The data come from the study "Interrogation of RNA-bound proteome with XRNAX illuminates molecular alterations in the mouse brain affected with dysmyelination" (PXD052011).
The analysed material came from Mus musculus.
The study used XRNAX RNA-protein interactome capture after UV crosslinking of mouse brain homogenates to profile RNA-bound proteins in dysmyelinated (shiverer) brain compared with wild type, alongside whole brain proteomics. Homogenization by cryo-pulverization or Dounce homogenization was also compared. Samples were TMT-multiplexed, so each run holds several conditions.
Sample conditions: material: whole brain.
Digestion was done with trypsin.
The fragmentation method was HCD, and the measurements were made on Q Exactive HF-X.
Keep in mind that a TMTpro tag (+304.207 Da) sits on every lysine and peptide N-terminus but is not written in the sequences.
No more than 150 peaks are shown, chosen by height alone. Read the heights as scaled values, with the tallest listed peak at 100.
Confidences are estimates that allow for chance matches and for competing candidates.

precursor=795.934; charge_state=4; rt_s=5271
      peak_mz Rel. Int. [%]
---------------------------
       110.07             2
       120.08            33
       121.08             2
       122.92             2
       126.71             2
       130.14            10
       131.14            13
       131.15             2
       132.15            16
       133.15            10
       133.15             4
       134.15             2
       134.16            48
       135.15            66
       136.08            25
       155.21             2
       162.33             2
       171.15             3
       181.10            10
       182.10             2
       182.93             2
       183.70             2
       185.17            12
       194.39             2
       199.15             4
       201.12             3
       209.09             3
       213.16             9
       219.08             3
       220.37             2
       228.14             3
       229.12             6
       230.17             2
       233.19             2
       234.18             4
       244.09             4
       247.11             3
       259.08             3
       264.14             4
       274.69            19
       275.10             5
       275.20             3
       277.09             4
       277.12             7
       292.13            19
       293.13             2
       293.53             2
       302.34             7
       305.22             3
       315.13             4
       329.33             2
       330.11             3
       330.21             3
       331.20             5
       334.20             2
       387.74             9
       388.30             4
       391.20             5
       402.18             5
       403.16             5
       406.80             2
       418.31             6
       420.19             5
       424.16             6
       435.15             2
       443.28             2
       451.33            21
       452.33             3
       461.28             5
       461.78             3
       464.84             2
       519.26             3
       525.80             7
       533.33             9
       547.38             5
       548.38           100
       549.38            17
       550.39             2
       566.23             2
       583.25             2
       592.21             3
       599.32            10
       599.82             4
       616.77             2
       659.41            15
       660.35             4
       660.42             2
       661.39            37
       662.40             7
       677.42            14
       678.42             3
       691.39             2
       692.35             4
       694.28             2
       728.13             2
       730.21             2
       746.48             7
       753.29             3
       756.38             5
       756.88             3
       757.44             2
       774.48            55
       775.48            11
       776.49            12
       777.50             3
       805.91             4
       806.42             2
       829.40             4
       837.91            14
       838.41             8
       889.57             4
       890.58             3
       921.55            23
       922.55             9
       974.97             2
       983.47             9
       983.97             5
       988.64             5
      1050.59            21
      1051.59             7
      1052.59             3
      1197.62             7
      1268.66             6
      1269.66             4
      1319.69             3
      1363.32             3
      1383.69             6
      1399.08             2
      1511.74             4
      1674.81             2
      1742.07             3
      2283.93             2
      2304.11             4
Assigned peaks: y(1) 451.33 | y(2) 548.38 | y(2)++ 274.69 | y(3) 677.42 | y(4) 776.49 | y(5) 889.57 | y(6) 988.64 | b(1) 418.31 | b(2) 533.33 | b(3) 661.39 | b(4) 774.48 | b(5) 921.55 | b(6) 1050.59 | b(7) 1197.62 | b(8) 1268.66 | b(9) 1383.69 | b(10) 1511.74 | b(11) 1674.81 | y(3)-H2O 659.41 | y(3)-H2O++ 330.21 | b(4)-NH3 757.44 | b(9)-CH4SO 1319.69 | a(4) 746.48 | VV-CO internal 171.15 | VL-CO internal 185.17 | VV internal 199.15 | VE-CO internal 201.12 | VL internal 213.16 | M[+15.9949]A internal 219.08 | QV internal 228.14 | VE internal 229.12 | DQ internal 244.09 | EM[+15.9949]-H2O internal 259.08 | QY-CO internal 264.14 | EM[+15.9949] internal 277.09 | FE internal 277.12 | QY internal 292.13 | ADQ internal 315.13 | YQV internal 391.20 | QYQ internal 420.19 | FEM[+15.9949] internal 424.16 | QYQV internal 519.26 | QYQY internal 583.25 | immonium F 120.08 | immonium Y 136.08 | tag reporter 130.14 | tag reporter 131.14 | tag reporter 131.15 | tag reporter 132.15 | tag reporter 133.15 | tag reporter 133.15 | tag reporter 134.15 | tag reporter 134.16 | tag reporter 135.15 | immonium F 13C 121.08 | y(2)++ 13C 275.20 | QY internal 13C 293.13 | y(1) 13C 452.33 | y(2) 13C 549.38 | y(2) 13C2 550.39 | y(3)-H2O 13C 660.42 | b(3) 13C 662.40 | y(3) 13C 678.42 | b(4) 13C 775.48 | y(4) 13C 777.50 | y(5) 13C 890.58 | b(5) 13C 922.55 | b(6) 13C 1051.59 | b(6) 13C2 1052.59 | b(8) 13C 1269.66
Leading candidate: LDQLFEM[+15.9949]ADQYQYQVVLVEPK
Assignment confidence: firm
Not ruled out: none close
Mods: oxidation on M7
Formula: C133[13C]14H228N28[15N]4O43S
Share of listed intensity explained: 78%
Cleavages seen: 17 of 20
From protein: 2',3'-cyclic-nucleotide 3'-phosphodiesterase (Cnp, P16330)
Measured neutral mass: 3179.707 Da
Order not fixed by the main ion series: Q12-V15